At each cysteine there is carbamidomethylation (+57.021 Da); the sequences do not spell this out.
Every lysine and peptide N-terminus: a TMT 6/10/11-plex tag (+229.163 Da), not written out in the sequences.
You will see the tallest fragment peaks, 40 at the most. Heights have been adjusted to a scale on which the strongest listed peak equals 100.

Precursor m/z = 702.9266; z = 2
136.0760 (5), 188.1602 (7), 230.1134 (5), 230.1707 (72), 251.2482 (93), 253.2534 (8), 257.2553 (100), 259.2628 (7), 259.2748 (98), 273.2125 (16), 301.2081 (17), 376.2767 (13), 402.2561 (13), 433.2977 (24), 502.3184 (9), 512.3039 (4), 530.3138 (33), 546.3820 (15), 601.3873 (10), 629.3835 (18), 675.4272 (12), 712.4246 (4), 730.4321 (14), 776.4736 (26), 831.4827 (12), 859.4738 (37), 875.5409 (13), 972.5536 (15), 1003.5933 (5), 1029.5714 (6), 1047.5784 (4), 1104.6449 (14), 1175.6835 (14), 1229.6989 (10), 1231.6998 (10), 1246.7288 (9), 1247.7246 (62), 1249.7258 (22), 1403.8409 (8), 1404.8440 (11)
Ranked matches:
1. ATQVTEIGK, secure
Mods: only the fixed ones
Matched intensity: 47%
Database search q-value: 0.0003
Protein match: Coatomer subunit alpha (MGAL_10B085042, A0A8B6EAM9)
Taxon: Mytilus galloprovincialis
Neutral mass: 1403.839 Da
Order not shown by the fragments: none
Peak assignments: 230.1707 = cleaved tag, 859.4738 = b6, 530.3138 = b3, 776.4736 = y5, 433.2977 = y2, 629.3835 = b4, 301.2081 = b1, 273.2125 = a1, 546.3820 = y3, 972.5536 = b7, 1104.6449 = y8, 730.4321 = b5, 376.2767 = y1, 875.5409 = y6, 402.2561 = b2, 675.4272 = y4, 831.4827 = a6, 1404.8440 = p, 601.3873 = a4, 502.3184 = a3, 1029.5714 = b8, 1003.5933 = y7, 512.3039 = b3-H2O, 712.4246 = b5-H2O

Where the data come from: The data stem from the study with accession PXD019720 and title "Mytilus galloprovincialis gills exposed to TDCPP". Sample: Mytilus galloprovincialis. Conditions of this sample: run type: fraction series; material: gills; mixed conditions: control, solvent control (acetone) and TDCPP 10 µg/L at 7 and 28 days; extract: high pH reversed-phase peptide fraction; fraction: fraction 4. Proteolysis: trypsin. Acquisition instrument: LTQ Orbitrap Elite.